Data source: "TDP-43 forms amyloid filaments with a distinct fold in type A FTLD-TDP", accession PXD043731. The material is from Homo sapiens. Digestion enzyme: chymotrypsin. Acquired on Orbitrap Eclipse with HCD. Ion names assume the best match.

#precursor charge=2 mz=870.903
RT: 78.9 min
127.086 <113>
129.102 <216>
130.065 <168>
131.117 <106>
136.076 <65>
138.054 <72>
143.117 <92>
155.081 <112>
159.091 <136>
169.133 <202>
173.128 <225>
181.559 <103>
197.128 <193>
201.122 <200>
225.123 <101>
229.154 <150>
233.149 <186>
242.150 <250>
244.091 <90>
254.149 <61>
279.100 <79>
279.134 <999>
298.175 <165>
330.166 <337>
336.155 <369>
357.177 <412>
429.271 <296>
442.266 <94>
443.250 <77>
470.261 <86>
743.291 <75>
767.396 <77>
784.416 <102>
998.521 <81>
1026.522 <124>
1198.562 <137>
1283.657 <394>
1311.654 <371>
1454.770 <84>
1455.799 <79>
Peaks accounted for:
279.134	y2 +PY
336.155	y3 +G
743.291	y6 +YDE
201.122	b2 +SI
330.166	b3 +E
443.250	b4 +I
784.416	b7 +QNV
998.521	b9 +DV
767.396	b7-NH3
173.128	a2
136.076	immonium Y
Peptide: SIEIQNVDVYDEGPY
Confidence in the match: near certain, 99%
Mods: none
Matched intensity: 36%
Backbone bonds with an ion: 7 of 14
From protein: Neurotrimin (NTM, Q9P121)
Location: 99-113
Precursor neutral mass: 1739.791 Da